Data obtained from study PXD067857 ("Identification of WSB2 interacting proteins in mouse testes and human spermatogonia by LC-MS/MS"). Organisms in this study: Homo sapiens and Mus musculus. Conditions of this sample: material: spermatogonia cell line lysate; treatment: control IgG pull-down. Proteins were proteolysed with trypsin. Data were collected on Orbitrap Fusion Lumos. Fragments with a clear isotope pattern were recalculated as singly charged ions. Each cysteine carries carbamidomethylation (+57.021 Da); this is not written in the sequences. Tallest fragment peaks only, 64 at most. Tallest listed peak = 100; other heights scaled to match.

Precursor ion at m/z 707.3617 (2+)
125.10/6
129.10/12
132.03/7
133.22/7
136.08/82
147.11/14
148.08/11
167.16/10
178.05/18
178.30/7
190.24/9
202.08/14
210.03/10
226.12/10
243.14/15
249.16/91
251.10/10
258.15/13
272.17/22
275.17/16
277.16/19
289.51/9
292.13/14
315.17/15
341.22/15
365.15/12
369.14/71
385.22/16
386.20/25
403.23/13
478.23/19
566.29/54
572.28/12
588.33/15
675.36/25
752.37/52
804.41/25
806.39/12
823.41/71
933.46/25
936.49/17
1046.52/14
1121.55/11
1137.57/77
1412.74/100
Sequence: IYSNLAWYQQK (99%)
Elemental formula: C67H96N16O18; Calculated monoisotopic mass: 1412.7089 Da; Bonds covered: 8 of 10; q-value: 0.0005; Termini: one end was not made by the enzyme; Order taken from the database: I1-Y2, S3-N4
Matched peaks:
  129.10 y1-H2O
  136.08 immonium Y
  147.11 y1
  202.08 SN internal
  249.16 a2
  251.10 YS internal
  275.17 y2
  277.16 b2
  292.13 YQ internal
  315.17 SNL internal
  365.15 YSN internal
  385.22 y3-H2O
  386.20 y3-NH3
  403.23 y3
  478.23 b4
  566.29 y4
  752.37 y5
  806.39 y6-NH3
  823.41 y6
  936.49 y7
  1121.55 b9-H2O
  1137.57 y9